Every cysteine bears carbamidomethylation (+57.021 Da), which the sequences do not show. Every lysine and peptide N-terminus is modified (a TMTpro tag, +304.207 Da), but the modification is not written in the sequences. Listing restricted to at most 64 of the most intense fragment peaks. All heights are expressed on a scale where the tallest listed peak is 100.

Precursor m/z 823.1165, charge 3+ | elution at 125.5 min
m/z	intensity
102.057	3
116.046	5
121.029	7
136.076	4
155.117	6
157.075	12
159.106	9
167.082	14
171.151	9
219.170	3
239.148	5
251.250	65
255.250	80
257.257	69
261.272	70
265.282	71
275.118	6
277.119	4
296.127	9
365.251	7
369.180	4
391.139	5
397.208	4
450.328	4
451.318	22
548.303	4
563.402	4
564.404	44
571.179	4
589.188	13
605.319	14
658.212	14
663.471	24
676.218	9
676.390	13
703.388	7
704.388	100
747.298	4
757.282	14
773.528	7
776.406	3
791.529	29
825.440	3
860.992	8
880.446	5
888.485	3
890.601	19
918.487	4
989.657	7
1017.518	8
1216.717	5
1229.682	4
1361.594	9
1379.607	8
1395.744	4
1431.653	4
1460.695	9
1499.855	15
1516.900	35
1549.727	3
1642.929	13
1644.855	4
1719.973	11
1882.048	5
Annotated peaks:
m/z 451.318: y1+ +K
m/z 564.404: y2+ +L
m/z 663.471: y3+ +V
m/z 791.529: y4+ +Q
m/z 890.601: y5+ +V
m/z 989.657: y6+ +V
m/z 548.303: b2+ +NE
m/z 605.319: b3+ +G
m/z 704.388: b4+ +V
m/z 888.485: b6+ +PS
m/z 1017.518: b7+ +E
m/z 1379.607: b10+ +CDS
m/z 825.440: y12-NH3++
m/z 1361.594: b10-H2O+
m/z 676.390: a4+
m/z 589.188: int. PSECD
Likeliest peptide: NEGVPSECDSVVVQVLK
Estimated confidence: high
Next best: none close
PTMs: only the fixed ones
Explained intensity: 32%
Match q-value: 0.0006
Protein match: Fatty-acid amide hydrolase 1 (Faah, G3GYM8)
Protein positions: 159-175
Peptide ends: one end was not made by the enzyme
Residues whose order the peaks leave open: N1-E2, P5-S6, C8-S10

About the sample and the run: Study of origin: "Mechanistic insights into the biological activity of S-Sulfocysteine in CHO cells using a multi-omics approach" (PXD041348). Source organism: Cricetulus griseus. The protease used was trypsin. Instrument = timsTOF Pro.